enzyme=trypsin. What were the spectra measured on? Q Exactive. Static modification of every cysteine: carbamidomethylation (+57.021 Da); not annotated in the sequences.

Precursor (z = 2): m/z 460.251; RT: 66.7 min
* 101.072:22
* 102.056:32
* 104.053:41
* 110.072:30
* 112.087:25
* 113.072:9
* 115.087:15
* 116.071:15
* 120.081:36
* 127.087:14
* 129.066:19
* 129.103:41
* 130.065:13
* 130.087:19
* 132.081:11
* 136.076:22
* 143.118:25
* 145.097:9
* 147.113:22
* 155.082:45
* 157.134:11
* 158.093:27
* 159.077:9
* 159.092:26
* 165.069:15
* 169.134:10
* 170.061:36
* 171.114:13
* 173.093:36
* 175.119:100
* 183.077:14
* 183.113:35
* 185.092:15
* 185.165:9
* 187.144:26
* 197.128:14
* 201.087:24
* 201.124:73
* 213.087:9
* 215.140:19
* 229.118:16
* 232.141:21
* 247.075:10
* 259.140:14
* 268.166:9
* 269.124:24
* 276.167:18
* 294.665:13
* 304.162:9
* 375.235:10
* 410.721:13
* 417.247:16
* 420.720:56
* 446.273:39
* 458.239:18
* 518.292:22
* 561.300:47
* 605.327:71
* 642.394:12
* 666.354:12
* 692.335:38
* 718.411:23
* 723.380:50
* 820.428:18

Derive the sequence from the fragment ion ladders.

The uncharged mass of the precursor at m/z 460.251 (2+) is 918.487 Da.

y ions read from the C-terminal end; the starting point is water plus a proton (19.018):
y1 175.119: +156.101 = R
y2 276.167: +101.048 = T
y(n) 666.354: +390.187 = a gap, not read here
y(n) 723.380: +57.026 = G
y(n) 820.428: +97.048 = P
From the final y ion to the full peptide (MH+): 99.07 = V

Result: VPG{390.187}TR, incomplete where a mass is shown.

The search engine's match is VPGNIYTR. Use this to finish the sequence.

The gap of 390.187 is NIY, calculated 390.190.
Calculated mass 918.492 Da; observed 918.487 Da.

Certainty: 90%
Identified fragments: y1 at 175.119, y6 at 723.380, y1-17 at 158.093, imm(R-17) at 112.087, imm(Y) at 136.076, y2 at 276.167, y7 at 820.428, b2 at 197.128, y2-17 at 259.140, y7(2+) at 410.721, y5 at 666.354, a2 at 169.134
Likely co-fragmented peptide: EAISTLER, 2+, precursor 459.75. Ions: b2 at 201.087, y2 at 304.162, y3 at 417.247, y4 at 518.292, y5 at 605.327, y6 at 718.411